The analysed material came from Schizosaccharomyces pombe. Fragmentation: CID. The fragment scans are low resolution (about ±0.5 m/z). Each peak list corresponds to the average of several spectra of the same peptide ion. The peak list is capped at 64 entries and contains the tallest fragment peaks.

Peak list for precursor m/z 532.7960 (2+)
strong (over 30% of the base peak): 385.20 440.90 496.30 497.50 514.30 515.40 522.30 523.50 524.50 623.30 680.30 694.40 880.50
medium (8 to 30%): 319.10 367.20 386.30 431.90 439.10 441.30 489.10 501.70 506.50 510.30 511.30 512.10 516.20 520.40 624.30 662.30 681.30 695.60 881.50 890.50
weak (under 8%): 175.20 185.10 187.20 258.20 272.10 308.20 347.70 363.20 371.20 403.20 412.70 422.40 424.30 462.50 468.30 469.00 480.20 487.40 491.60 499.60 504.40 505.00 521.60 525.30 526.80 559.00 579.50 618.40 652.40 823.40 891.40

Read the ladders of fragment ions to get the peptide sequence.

With m/z 532.7960 and charge 2+, the precursor has a neutral mass of 1063.577 Da.

With water plus a proton (19.018) as the starting point, the y ladder from the C-terminus reads:
y1 175.20: +156.18 = R
y3 385.20: +210.00 = perhaps L/I + P (order unknown)
y4 522.30: +137.10 = H
y5 623.30: +101.00 = T
y6 694.40: +71.10 = A
y7 823.40: +129.00 = E
y8 880.50: +57.10 = G
Gap from the last y ion to MH+: 184.08 = perhaps A + L/I, or P + S (order unknown)

b ladder (N-terminus first), start = proton (1.007):
b2 185.10: +184.09 = perhaps A + L/I, or P + S (order unknown)
b(n) 371.20: +186.10 = perhaps W, or A + D, or E + G, or S + V (order unknown)
b(n) 680.30: +309.10 = an open gap
b(n) 890.50: +210.20 = perhaps L/I + P (order unknown)
Beyond the last b ion, up to the whole peptide (MH+, less water): 156.07 = R

These singly charged ions give only part of the sequence: <gap 184.09>GEATH<gap 210.20>R.

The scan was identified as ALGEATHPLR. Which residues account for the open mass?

Gap 184.09 -> AL (184.121)
Gap 210.20 -> PL (210.137)
The peptide's calculated mass is 1063.577 Da.

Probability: 0.99
Assignments:
440.90: y8^2+
523.50: precursor-H2O^2+
385.20: y3
497.50: y9^2+
880.50: y8
694.40: y6
522.30: y4
623.30: y5
680.30: b7
881.50: y8 isotope
662.30: b7-H2O
386.30: y3 isotope
695.60: y6 isotope
431.90: y8-H2O^2+
624.30: y5 isotope
890.50: b9
681.30: b7 isotope
367.20: y3-H2O
347.70: y6^2+
175.20: y1
823.40: y7
185.10: b2
371.20: b4
424.30: b5-H2O
891.40: b9 isotope